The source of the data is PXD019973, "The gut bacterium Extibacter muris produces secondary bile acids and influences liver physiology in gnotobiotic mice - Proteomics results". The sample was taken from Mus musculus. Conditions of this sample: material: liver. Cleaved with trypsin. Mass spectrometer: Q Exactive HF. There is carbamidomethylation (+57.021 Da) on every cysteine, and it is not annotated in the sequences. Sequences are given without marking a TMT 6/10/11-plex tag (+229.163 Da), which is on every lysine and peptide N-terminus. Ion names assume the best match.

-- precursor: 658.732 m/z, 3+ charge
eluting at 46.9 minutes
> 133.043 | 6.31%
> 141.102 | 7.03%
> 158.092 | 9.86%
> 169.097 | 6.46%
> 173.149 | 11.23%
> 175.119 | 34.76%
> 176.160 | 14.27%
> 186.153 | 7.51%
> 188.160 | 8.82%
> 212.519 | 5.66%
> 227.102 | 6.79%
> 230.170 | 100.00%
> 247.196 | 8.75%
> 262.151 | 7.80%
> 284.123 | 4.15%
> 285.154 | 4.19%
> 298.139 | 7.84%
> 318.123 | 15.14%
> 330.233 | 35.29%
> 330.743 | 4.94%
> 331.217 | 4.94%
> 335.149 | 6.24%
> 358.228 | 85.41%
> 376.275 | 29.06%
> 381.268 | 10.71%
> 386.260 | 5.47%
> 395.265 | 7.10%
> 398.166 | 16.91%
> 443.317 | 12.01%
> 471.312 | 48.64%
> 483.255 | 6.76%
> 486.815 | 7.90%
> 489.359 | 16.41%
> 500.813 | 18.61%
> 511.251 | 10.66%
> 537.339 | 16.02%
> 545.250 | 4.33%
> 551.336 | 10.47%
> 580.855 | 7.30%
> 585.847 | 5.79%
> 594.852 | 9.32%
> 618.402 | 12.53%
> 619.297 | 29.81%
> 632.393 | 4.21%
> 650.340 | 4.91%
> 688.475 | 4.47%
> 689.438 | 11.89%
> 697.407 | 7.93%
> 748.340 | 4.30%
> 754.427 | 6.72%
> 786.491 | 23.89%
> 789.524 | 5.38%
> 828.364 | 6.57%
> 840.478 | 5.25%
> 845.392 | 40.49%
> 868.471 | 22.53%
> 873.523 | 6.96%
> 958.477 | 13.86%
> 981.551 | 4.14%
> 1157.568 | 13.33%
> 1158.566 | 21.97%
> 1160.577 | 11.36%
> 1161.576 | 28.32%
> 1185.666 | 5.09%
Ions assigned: 230.170 -> intact tag, 376.275 -> y1, 786.491 -> y5, 500.813 -> b5^2+, 489.359 -> y2, 618.402 -> y3, 689.438 -> y4, 551.336 -> b6^2+, 594.852 -> b7^2+, 395.265 -> b3^2+, 873.523 -> y6, 585.847 -> b7-H2O^2+, 386.260 -> b3-H2O^2+, 789.524 -> b3, 1185.666 -> y9, 331.217 -> b1, 688.475 -> b2
Candidate: TKTPNTSPAELK (99%)
Formula: C79[13C]12H155N18[15N]3O26
Calculated monoisotopic mass: 1973.1766 Da
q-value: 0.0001
Protein's organism: Mus musculus
Another precursor seems to contribute: QLPEGNICR [z=2] - 175.119 -> y1, 335.149 -> y2, 471.312 -> b2, 619.297 -> y5, 697.407 -> b4, 748.340 -> y6, 754.427 -> b5, 845.392 -> y7, 868.471 -> b6, 958.477 -> y8, 981.551 -> b7